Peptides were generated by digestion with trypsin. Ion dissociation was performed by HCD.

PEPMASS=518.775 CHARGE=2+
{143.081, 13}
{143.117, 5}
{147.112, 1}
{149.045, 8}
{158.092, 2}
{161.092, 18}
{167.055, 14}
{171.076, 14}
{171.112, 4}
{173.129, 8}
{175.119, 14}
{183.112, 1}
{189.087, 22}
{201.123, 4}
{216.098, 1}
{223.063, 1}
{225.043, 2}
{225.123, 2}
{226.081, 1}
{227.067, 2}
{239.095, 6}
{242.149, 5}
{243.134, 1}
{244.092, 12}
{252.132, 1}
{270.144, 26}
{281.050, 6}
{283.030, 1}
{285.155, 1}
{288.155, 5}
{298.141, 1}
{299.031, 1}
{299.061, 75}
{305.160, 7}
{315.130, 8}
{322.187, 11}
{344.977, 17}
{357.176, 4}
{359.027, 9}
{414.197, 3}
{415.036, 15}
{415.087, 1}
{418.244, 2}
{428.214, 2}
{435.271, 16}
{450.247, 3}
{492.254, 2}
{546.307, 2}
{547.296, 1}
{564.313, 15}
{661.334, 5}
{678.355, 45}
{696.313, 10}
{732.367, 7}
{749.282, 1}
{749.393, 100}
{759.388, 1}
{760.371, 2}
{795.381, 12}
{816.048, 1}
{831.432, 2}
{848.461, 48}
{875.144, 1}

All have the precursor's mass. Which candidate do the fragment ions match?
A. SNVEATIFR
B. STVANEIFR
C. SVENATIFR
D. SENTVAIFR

Option B.

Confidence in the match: near certain
Peak identities:
175.119  y1
322.187  y2
435.271  y3
564.313  y4
678.355  y5
749.393  y6
848.461  y7
189.087  b2
288.155  b3
158.092  y1-NH3
305.160  y2-NH3
418.244  y3-NH3
546.307  y4-H2O
661.334  y5-NH3
732.367  y6-NH3
831.432  y7-NH3
171.076  b2-H2O
270.144  b3-H2O
161.092  a2
143.117  internal VA-CO
171.112  internal VA
173.129  internal TV-CO
183.112  internal TV-H2O
201.123  internal TV
216.098  internal NE-CO
225.123  internal EI-H2O
226.081  internal NE-H2O
243.134  internal EI
244.092  internal NE
285.155  internal VAN
315.130  internal ANE
357.176  internal NEI
414.197  internal VANE
428.214  internal ANEI